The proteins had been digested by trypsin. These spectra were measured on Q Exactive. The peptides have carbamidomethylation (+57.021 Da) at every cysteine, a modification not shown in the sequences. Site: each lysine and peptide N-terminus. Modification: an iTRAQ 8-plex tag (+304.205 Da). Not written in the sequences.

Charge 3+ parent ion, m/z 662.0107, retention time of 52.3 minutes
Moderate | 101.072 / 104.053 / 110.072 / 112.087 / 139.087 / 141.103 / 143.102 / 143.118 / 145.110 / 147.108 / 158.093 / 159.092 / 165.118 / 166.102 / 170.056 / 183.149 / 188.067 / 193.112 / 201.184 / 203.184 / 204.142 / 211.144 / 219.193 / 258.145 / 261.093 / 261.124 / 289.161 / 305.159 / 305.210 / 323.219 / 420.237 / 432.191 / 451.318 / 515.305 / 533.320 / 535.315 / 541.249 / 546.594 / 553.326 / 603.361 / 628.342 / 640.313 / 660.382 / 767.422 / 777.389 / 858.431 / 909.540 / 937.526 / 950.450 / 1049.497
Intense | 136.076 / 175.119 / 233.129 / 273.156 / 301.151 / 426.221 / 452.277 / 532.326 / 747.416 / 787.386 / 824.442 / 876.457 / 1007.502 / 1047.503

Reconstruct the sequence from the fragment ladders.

Precursor (3+) at m/z 662.0107: neutral mass 1983.010 Da.

y-ion ladder, read starting at the C-terminus, from H2O plus a proton (19.018):
y1 175.119: +156.101 = R
y2 289.161: +114.042 = N
y3 426.221: +137.060 = H
y4 541.249: +115.028 = D
y5 640.313: +99.064 = V
y6 787.386: +147.073 = F
y7 950.450: +163.064 = Y
y8 1047.503: +97.053 = P
Intact peptide (MH+) less the final y ion: 936.51 = a stretch that the mass alone does not identify

b fragments, read from the N-terminus, starting with one proton (1.007):
b1 452.277: +451.270 = F with the terminal +304.21
b2 553.326: +101.049 = T
b4 767.422: +214.096 = a gap that could be D + V
b5 824.442: +57.020 = G
b6 937.526: +113.084 = L/I

So far the sequence reads FT<gap 214.096>GLPYFVDHNR, with masses in place of the unread parts. Any L could be I.

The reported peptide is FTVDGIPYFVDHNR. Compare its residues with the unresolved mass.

Gap 214.096 -> VD (214.095)
The peptide's calculated mass is 1983.016 Da.

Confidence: 99%
Fragment matches: y1 +R (175.119), y2 +N (289.161), y3 +H (426.221), y4 +D (541.249), y5 +V (640.313), y6 +F (787.386), y7 +Y (950.450), y8 +P (1047.503), b1 +F (452.277), b2 +T (553.326), b4 +VD (767.422), b5 +G (824.442), b6 +I (937.526), y1-NH3 (158.093), b2-H2O (535.315), imm H (110.072), imm R-NH3 (112.087), imm Y (136.076), whole tag (305.210)